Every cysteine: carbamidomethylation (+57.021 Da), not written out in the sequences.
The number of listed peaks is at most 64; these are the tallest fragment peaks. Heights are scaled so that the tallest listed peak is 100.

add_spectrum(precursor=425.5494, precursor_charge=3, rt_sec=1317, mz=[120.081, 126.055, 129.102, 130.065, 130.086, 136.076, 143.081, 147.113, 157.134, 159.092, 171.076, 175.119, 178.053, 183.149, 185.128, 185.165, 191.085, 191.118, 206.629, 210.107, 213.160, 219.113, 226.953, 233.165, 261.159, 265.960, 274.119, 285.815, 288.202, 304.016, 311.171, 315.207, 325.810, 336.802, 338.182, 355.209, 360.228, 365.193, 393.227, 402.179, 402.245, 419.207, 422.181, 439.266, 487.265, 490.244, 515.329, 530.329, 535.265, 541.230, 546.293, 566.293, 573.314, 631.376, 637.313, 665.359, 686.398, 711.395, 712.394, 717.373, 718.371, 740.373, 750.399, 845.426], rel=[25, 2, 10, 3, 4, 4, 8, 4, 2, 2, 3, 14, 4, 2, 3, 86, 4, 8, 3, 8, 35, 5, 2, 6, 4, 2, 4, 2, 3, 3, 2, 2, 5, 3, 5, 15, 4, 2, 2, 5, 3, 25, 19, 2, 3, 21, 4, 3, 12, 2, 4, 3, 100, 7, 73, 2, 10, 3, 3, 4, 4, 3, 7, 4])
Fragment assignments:
175.119 → y(1) +R
422.181 → y(3) +SC
535.265 → y(4) +I
845.426 → y(8)
487.265 → y(9)++ +K
740.373 → b(7)
274.119 → a(2)
159.092 → imm. W
First choice: DWKPGGVISCR
Estimated confidence: fairly high, 90%
Other candidates: none in contention
Modified residues: only the fixed ones
Calculated monoisotopic mass: 1273.6237 Da
Share of listed intensity explained: 10%
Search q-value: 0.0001
Protein match: ATP-dependent RNA helicase DHX58 (DHX58, Q96C10)
Position in protein: 603-613
Order taken from the database: D1-W2, P4-V7, S9-C10
Probable co-eluting peptide: VLFAPM(ox)R/2 at m/z 425.24, with b(2) 213.160, b(3) 360.228, y(3) 419.207, y(4) 490.244, y(5) 637.313, y(6) 750.399

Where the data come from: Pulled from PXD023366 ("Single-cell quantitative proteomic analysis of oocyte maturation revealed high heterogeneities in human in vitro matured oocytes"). Sampled organism(s): Homo sapiens. Enzyme used for proteolysis: trypsin. The mass spectrometer used was Q Exactive HF, with HCD as the fragmentation method.